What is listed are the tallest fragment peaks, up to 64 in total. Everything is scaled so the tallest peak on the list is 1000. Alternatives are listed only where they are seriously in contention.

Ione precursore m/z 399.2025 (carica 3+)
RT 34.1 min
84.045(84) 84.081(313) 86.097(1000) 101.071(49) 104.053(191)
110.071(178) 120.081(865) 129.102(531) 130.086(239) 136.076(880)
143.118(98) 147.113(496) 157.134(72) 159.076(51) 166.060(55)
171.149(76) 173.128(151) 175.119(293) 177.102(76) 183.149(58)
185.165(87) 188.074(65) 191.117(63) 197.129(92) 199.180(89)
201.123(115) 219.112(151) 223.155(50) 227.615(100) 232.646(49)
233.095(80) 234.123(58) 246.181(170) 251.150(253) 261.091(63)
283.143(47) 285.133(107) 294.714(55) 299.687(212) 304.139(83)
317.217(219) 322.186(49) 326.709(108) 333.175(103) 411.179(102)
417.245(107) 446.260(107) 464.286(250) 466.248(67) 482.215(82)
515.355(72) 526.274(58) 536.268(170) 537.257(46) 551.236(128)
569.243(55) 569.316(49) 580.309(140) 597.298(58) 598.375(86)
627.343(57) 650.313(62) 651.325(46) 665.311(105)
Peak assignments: 147.113: y1 +K, 246.181: y2 +V, 317.217: y3 +A, 464.286: y4 +F, 232.646: y4++, 627.343: y5 +Y, 251.150: b2 +LH, 411.179: b3 +C(+57.02), 482.215: b4 +A, 569.243: b5 +S, 285.133: b5++, 129.102: y1-H2O, 130.086: y1-NH3, 551.236: b5-H2O, 223.155: a2, 159.076: AS internal, 191.117: FA-CO internal, 219.112: FA internal, 84.081: K-NH3 immonium, 86.097: L/I immonium, 110.071: H immonium, 120.081: F immonium, 136.076: Y immonium
Candidate sequences:
* LHC(+57.02)ASYFAVK (prob. 99%)
Modified residues: carbamidomethylation on C3
Elemental formula: C55H82N14O14S
Theoretical neutral mass: 1194.5856 Da
Source protein: glutathione transferase (100118227, A0A7M6UDL9)
Location: 108-117
Order taken from the database: L1-H2

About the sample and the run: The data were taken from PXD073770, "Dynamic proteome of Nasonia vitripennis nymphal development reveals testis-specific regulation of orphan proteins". Sample from Nasonia vitripennis. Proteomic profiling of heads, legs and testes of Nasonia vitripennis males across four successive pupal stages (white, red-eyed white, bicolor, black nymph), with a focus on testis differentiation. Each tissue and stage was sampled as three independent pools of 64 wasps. Digestion enzyme: trypsin. The data come from Q Exactive HF.